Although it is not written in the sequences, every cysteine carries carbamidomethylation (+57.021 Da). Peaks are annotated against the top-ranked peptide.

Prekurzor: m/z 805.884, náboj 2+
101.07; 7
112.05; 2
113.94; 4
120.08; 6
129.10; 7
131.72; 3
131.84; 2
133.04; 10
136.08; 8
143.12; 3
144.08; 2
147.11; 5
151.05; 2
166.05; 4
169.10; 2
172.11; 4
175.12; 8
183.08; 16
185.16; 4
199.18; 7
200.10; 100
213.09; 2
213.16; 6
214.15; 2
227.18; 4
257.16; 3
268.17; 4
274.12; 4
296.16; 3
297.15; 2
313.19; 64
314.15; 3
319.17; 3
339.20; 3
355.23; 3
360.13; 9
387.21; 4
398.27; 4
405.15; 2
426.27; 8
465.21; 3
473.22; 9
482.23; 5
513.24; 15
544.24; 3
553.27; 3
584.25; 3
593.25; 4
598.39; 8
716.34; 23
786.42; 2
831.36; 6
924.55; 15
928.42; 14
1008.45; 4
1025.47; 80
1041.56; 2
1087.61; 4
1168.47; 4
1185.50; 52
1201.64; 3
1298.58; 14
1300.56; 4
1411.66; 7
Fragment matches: 175.12: y1 +R, 319.17: y3 +GS, 482.23: y4 +Y, 553.27: y5 +A, 716.34: y6 +Y, 831.36: y7 +D, 928.42: y8 +P, 1025.47: y9 +P, 513.24: y9^2, 1185.50: y10 +C, 593.25: y10^2, 1298.58: y11 +I, 1411.66: y12 +L, 200.10: b2 +AQ, 313.19: b3 +L, 426.27: b4 +I, 465.21: y4-NH3, 1008.45: y9-NH3, 1168.47: y10-NH3, 584.25: y10-H2O^2, 183.08: b2-NH3, 296.16: b3-NH3, 172.11: a2, 398.27: a4, 199.18: int. LI-CO, 213.09: int. PD, 227.18: int. LI, 274.12: int. IC, 355.23: int. QLI, 387.21: int. LIC, 544.24: int. PPDYA, 101.07: Imm-Q, 133.04: Imm-C(cam), 136.08: Imm-Y
Best match: AQLICPPDYAYGSR, high
Mods: only the fixed ones
Monoisotopic mass: 1609.7559 Da
Explained intensity: 79%
Cleavages seen: 11 of 13
Protein match: peptidylprolyl isomerase (D9Q98_010603, A0A9D4YXF9)
Protein positions: 73-86
Observed mass: 1609.753 Da
Stretches of unproven order: A1-Q2, G12-S13

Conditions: The origin of the sample is Chlorella vulgaris. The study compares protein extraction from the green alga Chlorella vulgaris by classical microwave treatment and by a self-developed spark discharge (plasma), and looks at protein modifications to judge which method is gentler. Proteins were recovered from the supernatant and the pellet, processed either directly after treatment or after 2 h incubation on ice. Recorded for this sample: material: whole cells; treatment: spark discharge; extract: pellet; time: directly processed. The digest was prepared with trypsin. Note that the data were acquired on Q Exactive with HCD fragmentation.